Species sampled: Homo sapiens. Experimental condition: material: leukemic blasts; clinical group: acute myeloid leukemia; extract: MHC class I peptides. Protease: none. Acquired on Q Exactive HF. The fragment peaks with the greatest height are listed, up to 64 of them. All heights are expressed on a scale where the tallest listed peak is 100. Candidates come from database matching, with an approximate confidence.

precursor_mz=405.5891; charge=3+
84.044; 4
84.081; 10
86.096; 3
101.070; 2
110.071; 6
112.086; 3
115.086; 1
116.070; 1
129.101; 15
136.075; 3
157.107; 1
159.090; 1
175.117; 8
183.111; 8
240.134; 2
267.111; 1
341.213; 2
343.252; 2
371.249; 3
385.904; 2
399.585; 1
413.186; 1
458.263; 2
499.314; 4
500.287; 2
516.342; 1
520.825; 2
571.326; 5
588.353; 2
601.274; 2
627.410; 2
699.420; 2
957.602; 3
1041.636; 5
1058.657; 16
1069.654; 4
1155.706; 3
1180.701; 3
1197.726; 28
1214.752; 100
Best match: RTIQKAWRR (99%)
Elemental formula: C53H91N21O12
Precursor error: +24.5 ppm
Matched intensity: 62%
Protein: Unconventional myosin-If (MYO1F, O00160)
Measured neutral mass: 1213.745 Da
Order not shown by the fragments: A6-R8
Fragment matches:
84.044; 4 "immonium Q-NH3"
84.081; 10 "immonium K-NH3"
86.096; 3 "?"
101.070; 2 "?"
110.071; 6 "?"
112.086; 3 "?"
115.086; 1 "?"
116.070; 1 "?"
129.101; 15 "?"
136.075; 3 "?"
157.107; 1 "?"
159.090; 1 "?"
175.117; 8 "?"
183.111; 8 "?"
240.134; 2 "?"
267.111; 1 "?"
341.213; 2 "b6-NH3(2+)"
343.252; 2 "a3"
371.249; 3 "b3"
385.904; 2 "?"
399.585; 1 "prec-H2O(3+)"
413.186; 1 "?"
458.263; 2 "?"
499.314; 4 "b4"
500.287; 2 "y3-NH3"
516.342; 1 "?"
520.825; 2 "b8(2+)"
571.326; 5 "y4-NH3"
588.353; 2 "y4"
601.274; 2 "?"
627.410; 2 "b5"
699.420; 2 "y5-NH3"
957.602; 3 "y7"
1041.636; 5 "y8-NH3"
1058.657; 16 "y8"
1069.654; 4 "?"
1155.706; 3 "?"
1180.701; 3 "?"
1197.726; 28 "?"
1214.752; 100 "prec"